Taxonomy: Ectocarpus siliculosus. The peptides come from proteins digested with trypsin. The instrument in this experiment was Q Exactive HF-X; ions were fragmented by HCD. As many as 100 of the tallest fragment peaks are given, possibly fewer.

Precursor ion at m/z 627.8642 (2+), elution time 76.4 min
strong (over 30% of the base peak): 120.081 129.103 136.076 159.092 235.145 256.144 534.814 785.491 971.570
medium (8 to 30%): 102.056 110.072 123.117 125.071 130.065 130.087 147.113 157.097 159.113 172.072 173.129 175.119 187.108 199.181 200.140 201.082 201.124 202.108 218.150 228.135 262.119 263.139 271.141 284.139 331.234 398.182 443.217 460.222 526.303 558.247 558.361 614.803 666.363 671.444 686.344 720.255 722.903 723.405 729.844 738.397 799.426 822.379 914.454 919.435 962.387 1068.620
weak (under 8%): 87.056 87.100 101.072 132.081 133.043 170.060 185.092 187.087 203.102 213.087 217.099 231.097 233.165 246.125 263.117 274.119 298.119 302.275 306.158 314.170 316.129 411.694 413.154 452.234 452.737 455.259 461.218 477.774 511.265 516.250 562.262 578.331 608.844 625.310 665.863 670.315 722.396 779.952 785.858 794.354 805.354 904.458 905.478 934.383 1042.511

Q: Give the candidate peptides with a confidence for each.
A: VSPWNLNLLAK [secure]

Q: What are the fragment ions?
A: y(1) (147.113) | y(2) (218.150) | y(3) (331.234) | y(5) (558.361) | y(6) (671.444) | y(7) (785.491) | y(8) (971.570) | y(9) (1068.620) | y(9)^2 (534.814) | y(10)^2 (578.331) | b(2) (187.108) | y(1)-H2O (129.103) | y(1)-NH3 (130.087) | y(2)-H2O (200.140) | y(2)-NH3 (201.124) | y(8)-NH3^2 (477.774) | y(9)-NH3^2 (526.303) | b(4)-H2O (452.234) | a(2) (159.113) | int PWN (398.182) | int NLNL (455.259) | int PWNL (511.265) | int PWNLN (625.310) | int PWNLNL (738.397) | immonium N (87.056) | immonium W (159.092)
Likely co-fragmented peptide: VYVGNLSWETEWQDLKDHMR (4+), giving y(1) (175.119) | b(2) (263.139) | y(2) (306.158) | y(3) (443.217) | y(4) (558.247) | y(5) (686.344) | y(6) (799.426) | y(7) (914.454) | y(8) (1042.511)